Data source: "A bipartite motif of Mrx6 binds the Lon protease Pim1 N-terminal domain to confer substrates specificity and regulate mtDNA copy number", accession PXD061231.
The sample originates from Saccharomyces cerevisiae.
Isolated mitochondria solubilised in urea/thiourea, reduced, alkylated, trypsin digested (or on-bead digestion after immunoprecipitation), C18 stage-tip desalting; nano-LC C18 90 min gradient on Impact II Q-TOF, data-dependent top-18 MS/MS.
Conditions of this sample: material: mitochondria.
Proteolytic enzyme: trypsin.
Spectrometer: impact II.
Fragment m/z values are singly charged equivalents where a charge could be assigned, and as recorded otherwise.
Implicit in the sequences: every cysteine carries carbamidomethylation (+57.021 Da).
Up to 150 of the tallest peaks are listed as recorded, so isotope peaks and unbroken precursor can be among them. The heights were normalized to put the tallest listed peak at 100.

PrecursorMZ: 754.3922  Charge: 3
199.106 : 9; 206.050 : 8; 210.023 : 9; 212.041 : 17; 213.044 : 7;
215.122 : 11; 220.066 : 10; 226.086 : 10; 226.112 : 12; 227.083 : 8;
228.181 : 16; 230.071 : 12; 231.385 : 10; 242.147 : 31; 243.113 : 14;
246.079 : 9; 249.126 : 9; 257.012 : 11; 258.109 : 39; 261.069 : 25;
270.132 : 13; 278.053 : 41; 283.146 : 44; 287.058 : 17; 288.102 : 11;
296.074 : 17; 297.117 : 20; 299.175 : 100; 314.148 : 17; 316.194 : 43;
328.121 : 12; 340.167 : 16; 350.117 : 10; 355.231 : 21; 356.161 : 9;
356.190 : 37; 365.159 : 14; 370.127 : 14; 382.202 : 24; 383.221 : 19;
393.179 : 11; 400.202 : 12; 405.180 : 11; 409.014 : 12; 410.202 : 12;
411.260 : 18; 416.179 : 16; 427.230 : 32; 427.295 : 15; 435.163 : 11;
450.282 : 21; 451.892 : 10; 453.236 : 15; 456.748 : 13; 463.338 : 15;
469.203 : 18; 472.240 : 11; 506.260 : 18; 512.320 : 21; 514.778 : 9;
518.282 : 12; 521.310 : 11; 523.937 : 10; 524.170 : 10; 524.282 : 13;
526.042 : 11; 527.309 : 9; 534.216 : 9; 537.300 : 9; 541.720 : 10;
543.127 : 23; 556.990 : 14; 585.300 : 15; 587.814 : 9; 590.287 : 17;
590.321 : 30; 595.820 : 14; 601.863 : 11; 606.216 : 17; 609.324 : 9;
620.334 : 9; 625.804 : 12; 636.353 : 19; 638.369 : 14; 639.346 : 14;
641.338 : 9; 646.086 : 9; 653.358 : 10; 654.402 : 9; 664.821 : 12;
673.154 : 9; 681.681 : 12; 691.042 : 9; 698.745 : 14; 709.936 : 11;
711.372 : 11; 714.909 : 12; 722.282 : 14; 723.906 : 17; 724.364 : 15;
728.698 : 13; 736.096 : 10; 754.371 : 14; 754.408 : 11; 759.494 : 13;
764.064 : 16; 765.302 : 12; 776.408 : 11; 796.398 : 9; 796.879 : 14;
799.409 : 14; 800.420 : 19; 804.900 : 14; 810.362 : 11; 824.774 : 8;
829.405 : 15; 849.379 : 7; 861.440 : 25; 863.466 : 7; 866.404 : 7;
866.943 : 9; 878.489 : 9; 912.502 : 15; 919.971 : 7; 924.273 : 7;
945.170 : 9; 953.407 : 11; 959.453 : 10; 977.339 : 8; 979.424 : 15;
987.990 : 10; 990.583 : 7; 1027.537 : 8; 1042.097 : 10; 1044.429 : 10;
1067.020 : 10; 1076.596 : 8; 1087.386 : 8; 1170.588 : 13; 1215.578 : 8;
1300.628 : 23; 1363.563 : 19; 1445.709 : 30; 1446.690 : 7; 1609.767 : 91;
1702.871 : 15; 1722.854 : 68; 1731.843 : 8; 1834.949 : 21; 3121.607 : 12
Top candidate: LANQLLYFEQEIYGEKFR
Reliability: 99%
Modified residues: none; Monoisotopic mass: 2260.1528 Da; Explained intensity: 15%; Bond coverage: 10 of 17; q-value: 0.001; Organism: Saccharomyces cerevisiae; Measured neutral mass: 2260.155 Da; Order taken from the database: L1-N3, F8-E9, Q10-E11, G14-E15, K16-R18
Ion assignments:
y3: 450.282
y5: 636.353
y6: 799.409
y6++: 400.202
y7: 912.502
y7++: 456.748
y9++: 585.300
y11: 1445.709
y12++: 804.900
y13++: 861.440
y14: 1834.949
b3: 299.175
b4: 427.230
b4-NH3: 410.202